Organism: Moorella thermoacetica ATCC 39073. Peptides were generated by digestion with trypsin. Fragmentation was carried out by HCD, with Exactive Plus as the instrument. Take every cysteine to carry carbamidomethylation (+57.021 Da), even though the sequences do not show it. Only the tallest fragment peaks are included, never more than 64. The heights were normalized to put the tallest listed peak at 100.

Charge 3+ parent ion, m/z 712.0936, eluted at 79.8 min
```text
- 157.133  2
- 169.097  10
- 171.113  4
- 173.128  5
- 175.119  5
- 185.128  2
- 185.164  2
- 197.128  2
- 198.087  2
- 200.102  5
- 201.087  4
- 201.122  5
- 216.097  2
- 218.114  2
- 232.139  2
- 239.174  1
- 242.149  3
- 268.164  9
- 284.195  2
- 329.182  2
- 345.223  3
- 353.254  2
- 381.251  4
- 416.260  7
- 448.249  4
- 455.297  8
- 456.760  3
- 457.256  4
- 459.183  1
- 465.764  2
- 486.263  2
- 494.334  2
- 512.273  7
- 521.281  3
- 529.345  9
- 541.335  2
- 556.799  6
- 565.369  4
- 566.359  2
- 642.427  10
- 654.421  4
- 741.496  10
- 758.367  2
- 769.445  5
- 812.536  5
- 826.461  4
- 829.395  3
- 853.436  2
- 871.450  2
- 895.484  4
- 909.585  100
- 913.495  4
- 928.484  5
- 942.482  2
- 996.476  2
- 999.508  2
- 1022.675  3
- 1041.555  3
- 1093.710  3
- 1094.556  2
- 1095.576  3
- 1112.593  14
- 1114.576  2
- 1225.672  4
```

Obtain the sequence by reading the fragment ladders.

For precursor m/z 712.0936 and charge 3+: neutral mass 2133.259 Da.

y-ion series, C-terminus onward, starting at 19.018 (water plus a proton):
y1 175.119: +156.101 = R
y2 232.139: +57.020 = G
y3 345.223: +113.084 = L/I
y4 416.260: +71.037 = A
y5 529.345: +113.085 = L/I
y6 642.427: +113.082 = L/I
y7 741.496: +99.069 = V
y8 812.536: +71.040 = A
y9 909.585: +97.049 = P
y10 1022.675: +113.090 = L/I
y11 1093.710: +71.035 = A
Last y ion to whole peptide (MH+): 1040.56 = a stretch that the mass alone does not identify

The b series goes from the N-terminus, and its starting value is a proton (1.007):
b2 171.113: +170.106 = a gap that could be A + V, or G + L/I
b3 284.195: +113.082 = L/I
b5 541.335: +257.140 = a gap that could be E + K, or R + T
b6 654.421: +113.086 = L/I
b7 769.445: +115.024 = D
b8 826.461: +57.016 = G
b9 913.495: +87.034 = S
b10 1041.555: +128.060 = Q
b11 1112.593: +71.038 = A
b12 1225.672: +113.079 = L/I

That gives {170.106}L{257.140}LDGSQALPAVLLALGR; these steps do not settle the rest. Read L as L or I.

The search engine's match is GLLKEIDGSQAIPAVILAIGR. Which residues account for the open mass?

The gap of 170.106 is GL, calculated 170.106.
The gap of 257.140 is KE, calculated 257.138.
Whole peptide: calculated 2133.252 Da, measured 2133.259.

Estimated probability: 0.99
Peak assignments: {"157.133": "AI-CO internal", "169.097": "PA internal", "171.113": "b2", "175.119": "y1", "185.128": "AI internal", "198.087": "SQ-H2O internal", "200.102": "QA internal", "216.097": "SQ internal", "232.139": "y2", "242.149": "AIG internal", "268.164": "PAV internal", "284.195": "b3", "345.223": "y3", "381.251": "IPAV internal", "416.260": "y4", "448.249": "b9-H2O^2", "455.297": "y9^2", "457.256": "b9^2", "494.334": "PAVIL internal", "512.273": "b10-H2O^2", "521.281": "b10^2", "529.345": "y5", "541.335": "b5", "556.799": "b11^2", "565.369": "PAVILA internal", "642.427": "y6", "654.421": "b6", "741.496": "y7", "769.445": "b7", "812.536": "y8", "826.461": "b8", "895.484": "b9-H2O", "909.585": "y9", "913.495": "b9", "1022.675": "y10", "1041.555": "b10", "1093.710": "y11", "1095.576": "b11-NH3", "1112.593": "b11", "1225.672": "b12"}